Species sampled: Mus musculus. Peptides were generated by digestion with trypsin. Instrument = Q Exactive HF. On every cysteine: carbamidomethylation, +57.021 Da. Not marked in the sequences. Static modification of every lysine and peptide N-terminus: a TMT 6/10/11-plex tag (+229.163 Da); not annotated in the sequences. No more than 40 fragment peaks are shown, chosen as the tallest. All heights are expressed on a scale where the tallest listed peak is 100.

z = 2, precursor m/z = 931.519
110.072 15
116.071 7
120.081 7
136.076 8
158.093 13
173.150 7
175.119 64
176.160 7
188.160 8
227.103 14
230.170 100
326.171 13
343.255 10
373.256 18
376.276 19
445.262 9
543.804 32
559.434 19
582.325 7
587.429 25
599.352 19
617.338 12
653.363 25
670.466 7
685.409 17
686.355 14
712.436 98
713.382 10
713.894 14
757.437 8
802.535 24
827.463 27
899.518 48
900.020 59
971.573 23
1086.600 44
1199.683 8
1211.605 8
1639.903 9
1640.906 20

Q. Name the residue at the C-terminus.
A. That is arginine (R).

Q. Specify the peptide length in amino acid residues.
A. The peptide is 11 residues long.

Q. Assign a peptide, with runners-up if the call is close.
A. KM[Oxidation]WDDLPEVVR (prob. 99%)

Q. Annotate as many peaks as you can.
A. 175.119 -> y1, 373.256 -> y3, 599.352 -> y5, 712.436 -> y6, 827.463 -> y7, 587.429 -> b1, 158.093 -> y1-17, 582.325 -> y5-17, 1211.605 -> y10-64, 670.466 -> b2-64, 971.573 -> b4-64, 1086.600 -> b5-64, 1199.683 -> b6-64, 559.434 -> a1, 899.518 -> p-64^2, 326.171 -> DLP internal, 230.170 -> intact tag, 900.020 -> p-64^2 13C

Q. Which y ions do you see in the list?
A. y1, y3, y5, y6 and y7.